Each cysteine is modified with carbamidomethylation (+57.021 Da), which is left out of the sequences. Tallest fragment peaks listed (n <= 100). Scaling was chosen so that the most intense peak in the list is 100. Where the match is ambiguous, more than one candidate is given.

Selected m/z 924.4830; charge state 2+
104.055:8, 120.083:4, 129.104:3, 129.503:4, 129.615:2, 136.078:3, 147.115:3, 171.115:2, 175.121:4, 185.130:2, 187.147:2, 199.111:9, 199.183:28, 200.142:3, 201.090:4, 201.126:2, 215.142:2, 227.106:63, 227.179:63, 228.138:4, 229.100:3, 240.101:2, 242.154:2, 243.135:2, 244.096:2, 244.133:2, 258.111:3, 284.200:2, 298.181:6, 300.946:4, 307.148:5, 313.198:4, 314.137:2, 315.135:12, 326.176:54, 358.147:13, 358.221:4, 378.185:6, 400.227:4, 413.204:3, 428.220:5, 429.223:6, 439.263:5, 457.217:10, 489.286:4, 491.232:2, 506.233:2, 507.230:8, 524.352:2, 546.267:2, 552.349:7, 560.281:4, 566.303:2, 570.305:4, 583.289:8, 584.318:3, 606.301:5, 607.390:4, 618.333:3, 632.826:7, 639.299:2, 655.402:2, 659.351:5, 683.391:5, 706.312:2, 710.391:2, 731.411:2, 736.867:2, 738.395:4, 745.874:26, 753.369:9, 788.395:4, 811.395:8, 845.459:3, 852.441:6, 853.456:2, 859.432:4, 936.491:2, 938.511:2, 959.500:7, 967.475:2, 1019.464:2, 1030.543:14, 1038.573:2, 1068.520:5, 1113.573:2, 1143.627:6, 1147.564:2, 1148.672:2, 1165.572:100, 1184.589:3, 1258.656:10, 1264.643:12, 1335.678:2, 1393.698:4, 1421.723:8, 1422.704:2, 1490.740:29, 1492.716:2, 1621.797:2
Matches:
1. LLMPEVPTDVFVEACK, probability 99%
Monoisotopic mass: 1846.9209 Da
Matched intensity: 73%
Cleavages seen: 14 of 15
From protein: Branched-chain-amino-acid aminotransferase (ilvE, A0A1D2K8Z0)
Residues: 90-105
Neutral mass: 1846.951 Da
Residues whose order the peaks leave open: none
Assignments: 147.115 -> y1, 307.148 -> y2, 378.185 -> y3, 507.230 -> y4, 606.301 -> y5, 753.369 -> y6, 852.441 -> y7, 967.475 -> y8, 1068.520 -> y9, 1165.572 -> y10, 583.289 -> y10^2, 1264.643 -> y11, 632.826 -> y11^2, 1393.698 -> y12, 1490.740 -> y13, 745.874 -> y13^2, 1621.797 -> y14, 811.395 -> y14^2, 227.179 -> b2, 358.221 -> b3, 584.318 -> b5, 683.391 -> b6, 129.104 -> y1-18, 1147.564 -> y10-18, 736.867 -> y13-18^2, 859.432 -> y15-17^2, 199.183 -> a2, 171.115 -> internal-PT-28, 199.111 -> internal-PT, 201.090 -> internal-EA, 227.106 -> internal-PE, 298.181 -> internal-VPT, 314.137 -> internal-PTD, 326.176 -> internal-PEV, 358.147 -> internal-MPE, 457.217 -> internal-MPEV, 560.281 -> internal-PTDVF, 659.351 -> internal-PTDVFV, 104.055 -> immonium M, 120.083 -> immonium F
Probably mixed in: ALVETNGDIDAAIDYLR (2+, m/z 924.98): 175.121 -> y1, 185.130 -> b2, 284.200 -> b3, 566.303 -> y4, 936.491 -> y8, 1335.678 -> y12

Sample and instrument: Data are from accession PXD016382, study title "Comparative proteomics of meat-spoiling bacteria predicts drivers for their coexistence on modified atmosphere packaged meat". Sample conditions: material: bacterial cells; medium: meat simulation medium; time: exponential growth phase. Enzyme: trypsin. Spectra were acquired by HCD fragmentation; the instrument was Q Exactive HF-X.